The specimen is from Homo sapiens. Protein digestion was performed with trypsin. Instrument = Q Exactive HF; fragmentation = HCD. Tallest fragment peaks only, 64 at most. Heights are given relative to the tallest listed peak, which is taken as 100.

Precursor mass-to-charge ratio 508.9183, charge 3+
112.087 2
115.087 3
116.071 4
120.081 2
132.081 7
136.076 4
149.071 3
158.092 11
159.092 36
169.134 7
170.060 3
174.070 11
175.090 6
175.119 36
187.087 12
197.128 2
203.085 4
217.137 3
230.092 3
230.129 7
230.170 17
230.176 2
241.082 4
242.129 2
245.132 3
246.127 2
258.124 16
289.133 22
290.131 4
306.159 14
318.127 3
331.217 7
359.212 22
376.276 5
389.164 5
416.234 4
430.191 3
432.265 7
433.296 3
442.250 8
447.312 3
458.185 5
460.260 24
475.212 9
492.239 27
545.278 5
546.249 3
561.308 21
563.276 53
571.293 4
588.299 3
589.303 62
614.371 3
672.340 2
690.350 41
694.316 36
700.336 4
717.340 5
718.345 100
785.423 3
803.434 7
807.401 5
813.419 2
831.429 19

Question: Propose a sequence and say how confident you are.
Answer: [TMT6plex]-ETEELMAWMR
ID confidence: very high

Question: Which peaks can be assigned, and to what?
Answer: 112.087 R-NH3 immonium, 158.092 y1-NH3, 159.092 W immonium, 175.090 internal MA-CO, 175.119 y1, 203.085 internal MA, 217.137 internal LM-CO, 230.129 internal AW-CO, 230.170 whole tag, 245.132 internal LM, 258.124 internal AW, 289.133 y2-NH3, 290.131 internal WM-CO, 306.159 y2, 318.127 internal WM, 331.217 a1, 359.212 b1, 389.164 internal MAW, 432.265 a2, 442.250 b2-H2O, 460.260 b2, 475.212 y3-NH3, 492.239 y3, 546.249 y4-NH3, 561.308 a3, 563.276 y4, 571.293 b3-H2O, 589.303 b3, 690.350 a4, 694.316 y5, 700.336 b4-H2O, 718.345 b4, 803.434 a5, 807.401 y6, 813.419 b5-H2O, 831.429 b5

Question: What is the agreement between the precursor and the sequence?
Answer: The computed m/z is 508.9178; the error is therefore +1.0 ppm.

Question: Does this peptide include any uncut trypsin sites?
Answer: It has none.